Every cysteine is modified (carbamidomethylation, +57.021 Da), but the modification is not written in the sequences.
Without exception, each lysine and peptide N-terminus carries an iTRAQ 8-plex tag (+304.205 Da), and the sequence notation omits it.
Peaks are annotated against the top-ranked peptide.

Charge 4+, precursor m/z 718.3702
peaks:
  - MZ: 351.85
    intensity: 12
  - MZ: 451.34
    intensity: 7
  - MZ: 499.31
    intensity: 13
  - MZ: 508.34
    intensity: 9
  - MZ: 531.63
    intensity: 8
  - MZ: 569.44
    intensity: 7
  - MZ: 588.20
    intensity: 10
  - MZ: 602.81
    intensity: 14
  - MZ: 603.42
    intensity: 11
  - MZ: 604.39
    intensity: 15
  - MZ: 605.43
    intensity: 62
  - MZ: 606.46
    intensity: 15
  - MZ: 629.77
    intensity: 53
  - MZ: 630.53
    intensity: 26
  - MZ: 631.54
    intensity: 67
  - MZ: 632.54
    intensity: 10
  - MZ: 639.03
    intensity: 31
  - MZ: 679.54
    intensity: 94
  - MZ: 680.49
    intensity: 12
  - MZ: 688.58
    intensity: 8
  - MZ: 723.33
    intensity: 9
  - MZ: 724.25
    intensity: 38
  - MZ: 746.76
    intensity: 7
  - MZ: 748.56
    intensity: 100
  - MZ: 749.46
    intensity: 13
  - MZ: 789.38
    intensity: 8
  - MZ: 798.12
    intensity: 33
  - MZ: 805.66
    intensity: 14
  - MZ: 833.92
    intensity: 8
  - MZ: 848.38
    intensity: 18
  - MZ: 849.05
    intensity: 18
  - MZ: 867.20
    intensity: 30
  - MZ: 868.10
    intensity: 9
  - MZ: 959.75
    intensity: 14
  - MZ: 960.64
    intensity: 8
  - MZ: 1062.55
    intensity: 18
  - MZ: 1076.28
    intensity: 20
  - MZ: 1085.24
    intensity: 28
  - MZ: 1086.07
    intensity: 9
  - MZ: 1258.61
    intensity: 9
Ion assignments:
- 451.34: y1
- 508.34: y2
- 605.43: y3
- 351.85: y4^2
- 789.38: y5
- 602.81: y8^2
- 631.54: y9^2
- 748.56: y11^2
- 499.31: y11^3
- 798.12: y12^2
- 848.38: y13^2
- 604.39: b3
- 1062.55: b7
- 639.03: b9^2
- 688.58: b10^2
- 724.25: b11^2
- 805.66: b12^2
- 833.92: b13^2
- 1085.24: b17^2
- 1258.61: b9-H2O
- 679.54: b10-H2O^2
- 1076.28: b17-H2O^2
- 606.46: y3 isotope
First choice: AVEAEEELTVAYGYDHSPPGK (prob. 99%)
Calculated monoisotopic mass: 2869.4595 Da
Precursor error: -2.7 ppm
Bonds covered: 13 of 20
From protein: Histone-lysine N-methyltransferase SETD7 (Setd7, A0A8I6A0F7)
Position in protein: 325-345
Observed mass: 2869.452 Da
Order taken from the database: A1-E3, A4-E7, Y14-H16

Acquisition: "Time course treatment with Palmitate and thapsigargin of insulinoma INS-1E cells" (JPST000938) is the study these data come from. Sample species: Rattus rattus. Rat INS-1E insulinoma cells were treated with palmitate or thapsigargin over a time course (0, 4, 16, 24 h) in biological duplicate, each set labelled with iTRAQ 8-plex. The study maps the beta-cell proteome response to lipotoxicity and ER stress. The sample: material: INS-1E insulinoma cells; strain: INS-1E. The protease here was trypsin. Spectra were recorded on LTQ Orbitrap Velos using CID fragmentation. Fragment m/z values are accurate only to about 0.5.